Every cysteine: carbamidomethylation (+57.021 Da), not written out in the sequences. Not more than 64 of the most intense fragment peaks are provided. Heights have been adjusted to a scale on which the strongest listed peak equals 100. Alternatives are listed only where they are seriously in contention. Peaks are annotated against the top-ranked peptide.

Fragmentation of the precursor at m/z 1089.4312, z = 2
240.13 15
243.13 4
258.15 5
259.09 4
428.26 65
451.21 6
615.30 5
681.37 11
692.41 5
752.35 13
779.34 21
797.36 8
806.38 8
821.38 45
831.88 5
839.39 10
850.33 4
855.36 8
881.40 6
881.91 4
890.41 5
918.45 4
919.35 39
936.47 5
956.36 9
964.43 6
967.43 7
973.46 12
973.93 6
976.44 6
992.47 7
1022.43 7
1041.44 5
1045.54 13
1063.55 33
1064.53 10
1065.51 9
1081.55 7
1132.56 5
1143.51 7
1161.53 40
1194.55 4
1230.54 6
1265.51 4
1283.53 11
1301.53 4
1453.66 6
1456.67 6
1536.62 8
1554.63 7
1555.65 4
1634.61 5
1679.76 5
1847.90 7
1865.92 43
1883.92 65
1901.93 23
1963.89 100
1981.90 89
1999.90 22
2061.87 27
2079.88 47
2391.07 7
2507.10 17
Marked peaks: 428.26 y4, 779.34 y7 +PSS[Phospho], 967.43 y9 +ST, 1161.53 y11 +PP, 855.36 y15^2, 850.33 b7, 681.37 y7-98, 1063.55 y11-98, 1143.51 y11-18, 1230.54 y12-98, 806.38 y15-98^2, 615.30 b6-98, 752.35 b7-98, 919.35 b8-98, 1301.53 b12-98
ID: AMVS[Phospho]PFHS[Phospho]PPSTPSS[Phospho]PGVR, 80%; AMVS[Phospho]PFHS[Phospho]PPSTPS[Phospho]SPGVR, 5%
Protein: CapZ-interacting protein (RCSD1, Q6JBY9)
Location: 113-131

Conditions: Sample origin: Homo sapiens. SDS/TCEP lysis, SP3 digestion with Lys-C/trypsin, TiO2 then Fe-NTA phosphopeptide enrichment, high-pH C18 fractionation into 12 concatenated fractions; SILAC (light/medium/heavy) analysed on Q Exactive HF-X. The digest was prepared with trypsin. What were the spectra measured on? Q Exactive HF-X. These are deconvoluted peaks, so an ion of higher charge, the precursor included, can appear at its 1+ m/z.